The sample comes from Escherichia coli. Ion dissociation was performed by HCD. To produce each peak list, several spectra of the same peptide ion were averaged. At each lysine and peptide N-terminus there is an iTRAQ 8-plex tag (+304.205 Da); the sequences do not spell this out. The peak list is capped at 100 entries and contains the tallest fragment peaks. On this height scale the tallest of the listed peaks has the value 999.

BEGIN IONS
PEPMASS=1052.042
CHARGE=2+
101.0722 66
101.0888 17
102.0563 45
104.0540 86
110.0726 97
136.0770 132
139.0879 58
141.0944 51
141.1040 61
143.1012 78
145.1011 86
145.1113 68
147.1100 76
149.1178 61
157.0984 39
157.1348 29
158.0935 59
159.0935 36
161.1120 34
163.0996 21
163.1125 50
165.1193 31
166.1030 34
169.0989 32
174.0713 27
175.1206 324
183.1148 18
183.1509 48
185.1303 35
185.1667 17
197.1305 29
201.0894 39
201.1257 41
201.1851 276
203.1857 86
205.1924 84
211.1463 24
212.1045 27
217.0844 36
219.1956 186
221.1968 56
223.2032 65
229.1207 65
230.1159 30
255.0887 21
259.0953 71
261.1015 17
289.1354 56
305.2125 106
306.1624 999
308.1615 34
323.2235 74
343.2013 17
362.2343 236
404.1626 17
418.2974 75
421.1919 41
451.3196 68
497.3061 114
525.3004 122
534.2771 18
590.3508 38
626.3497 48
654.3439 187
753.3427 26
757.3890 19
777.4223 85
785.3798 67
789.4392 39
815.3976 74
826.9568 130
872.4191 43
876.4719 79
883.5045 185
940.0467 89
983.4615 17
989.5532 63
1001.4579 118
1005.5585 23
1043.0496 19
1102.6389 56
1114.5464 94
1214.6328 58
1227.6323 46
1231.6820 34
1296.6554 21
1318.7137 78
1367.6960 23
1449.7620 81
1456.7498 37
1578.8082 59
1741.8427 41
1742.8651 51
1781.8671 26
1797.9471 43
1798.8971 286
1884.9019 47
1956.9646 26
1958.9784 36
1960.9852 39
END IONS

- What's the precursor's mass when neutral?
  2102.069 Da; that is (m/z − 1.00728) times 2.

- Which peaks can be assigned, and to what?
  102.0563 [immonium E], 104.0540 [immonium M], 136.0770 [immonium Y], 157.1348 [internal AL-CO], 158.0935 [y1-NH3], 175.1206 [y1], 183.1148 [internal LS-H2O], 185.1303 [internal AL], 201.1257 [internal LS], 212.1045 [internal SAA-H2O], 217.0844 [internal SE], 229.1207 [internal LD], 230.1159 [internal SAA], 289.1354 [y2-NH3], 305.2125 [cleaved tag], 306.1624 [y2], 343.2013 [internal LSAA], 362.2343 [b1], 404.1626 [y3-NH3], 421.1919 [y3], 497.3061 [a2], 525.3004 [b2], 534.2771 [y4], 626.3497 [a3], 654.3439 [b3], 757.3890 [a4], 785.3798 [b4], 789.4392 [y7], 872.4191 [b5], 876.4719 [y8], 983.4615 [b6-H2O], 989.5532 [y9], 1001.4579 [b6], 1043.0496 [prec-H2O++], 1102.6389 [y10], 1114.5464 [b7], 1214.6328 [y11-NH3], 1227.6323 [b8], 1231.6820 [y11], 1296.6554 [b9-H2O], 1318.7137 [y12], 1367.6960 [b10-H2O], 1449.7620 [y13], 1456.7498 [b11], 1578.8082 [y14], 1741.8427 [y15], 1742.8651 [y15 13C], 1797.9471 [b14]

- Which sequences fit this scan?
  GYEMSELLSAALLDMR
Match probability: 99%

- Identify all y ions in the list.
  y1, y2, y3, y4, y7, y8, y9, y10, y11, y12, y13, y14 and y15.

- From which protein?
  Dipeptidyl carboxypeptidase (dcp, P24171), residues 545 to 560.